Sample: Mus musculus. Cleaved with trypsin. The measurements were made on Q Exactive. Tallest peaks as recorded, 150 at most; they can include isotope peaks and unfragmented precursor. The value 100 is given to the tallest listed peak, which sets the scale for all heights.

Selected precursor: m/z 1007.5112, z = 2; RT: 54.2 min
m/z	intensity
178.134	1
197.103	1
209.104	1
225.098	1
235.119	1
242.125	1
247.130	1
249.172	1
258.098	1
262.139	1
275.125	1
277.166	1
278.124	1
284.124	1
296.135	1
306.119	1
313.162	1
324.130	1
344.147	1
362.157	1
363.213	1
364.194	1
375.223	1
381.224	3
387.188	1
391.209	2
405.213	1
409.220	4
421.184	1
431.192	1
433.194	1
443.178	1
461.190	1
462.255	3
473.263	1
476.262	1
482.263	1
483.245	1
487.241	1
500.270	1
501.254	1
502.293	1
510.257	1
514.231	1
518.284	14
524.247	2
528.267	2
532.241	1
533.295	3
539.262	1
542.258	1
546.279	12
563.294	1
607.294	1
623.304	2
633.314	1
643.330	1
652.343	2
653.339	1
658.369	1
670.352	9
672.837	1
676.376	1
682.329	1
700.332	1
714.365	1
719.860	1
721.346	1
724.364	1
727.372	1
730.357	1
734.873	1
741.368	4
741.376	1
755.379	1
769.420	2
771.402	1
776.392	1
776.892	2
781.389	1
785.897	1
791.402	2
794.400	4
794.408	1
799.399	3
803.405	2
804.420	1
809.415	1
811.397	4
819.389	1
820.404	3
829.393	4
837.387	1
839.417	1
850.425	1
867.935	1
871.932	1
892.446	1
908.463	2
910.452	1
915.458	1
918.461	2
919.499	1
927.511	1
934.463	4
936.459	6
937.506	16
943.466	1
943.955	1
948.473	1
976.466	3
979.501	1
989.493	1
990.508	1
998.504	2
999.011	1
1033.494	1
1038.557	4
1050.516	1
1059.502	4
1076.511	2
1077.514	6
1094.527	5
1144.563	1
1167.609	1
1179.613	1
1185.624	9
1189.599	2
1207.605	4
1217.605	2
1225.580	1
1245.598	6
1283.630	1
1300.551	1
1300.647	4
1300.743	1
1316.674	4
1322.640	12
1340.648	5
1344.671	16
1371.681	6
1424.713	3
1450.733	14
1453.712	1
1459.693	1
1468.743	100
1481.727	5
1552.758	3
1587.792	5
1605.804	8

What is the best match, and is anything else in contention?
LASHHPADFTPAVHASLDK (secure)

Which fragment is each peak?
y2+	262.14
y3+	375.22
y4+	462.26
y5+	533.30
y6+	670.35
y7+	769.42
y9+	937.51
y10+	1038.56
y11+	1185.62
y12+	1300.65
y13+	1371.68
y14+	1468.74
y14++	734.87
y15+	1605.80
y15++	803.41
y16++	871.93
y17++	915.46
b4+	409.22
b5+	546.28
b6+	643.33
b7+	714.37
b8+	829.39
b9+	976.47
b10+	1077.51
b10++	539.26
b12+	1245.60
b12++	623.30
b13+	1344.67
b13++	672.84
b14+	1481.73
b14++	741.37
b15+	1552.76
b15++	776.89
b16++	820.40
b18++	934.46
y6-H2O+	652.34
y9-H2O+	919.50
y11-H2O+	1167.61
y12-NH3+	1283.63
y14-H2O+	1450.73
y15-H2O+	1587.79
y15-H2O++	794.40
b4-H2O+	391.21
b5-H2O+	528.27
b10-H2O+	1059.50
b17-H2O++	867.94
a4+	381.22
a5+	518.28
a9+	948.47
a12+	1217.61
a13+	1316.67
precursor-H2O++	998.50
internal-SH-CO	197.10
internal-HA	209.10
internal-SH	225.10
internal-HP	235.12
internal-HH-CO	247.13
internal-HH	275.13
internal-ASH-H2O	278.12
internal-PAD	284.12
internal-ASH	296.14
internal-SHH-H2O	344.15
internal-SHH	362.16
internal-ASLD	387.19
internal-HPAD	421.18
internal-PADF	431.19
internal-ASHH	433.19
internal-PAVHA	476.26
internal-PADFT	532.24
internal-PAVHAS	563.29
precursor-H2O++ M+1	999.01

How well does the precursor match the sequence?
The calculated m/z equals 1007.5107; accordingly, the error equals +0.5 ppm.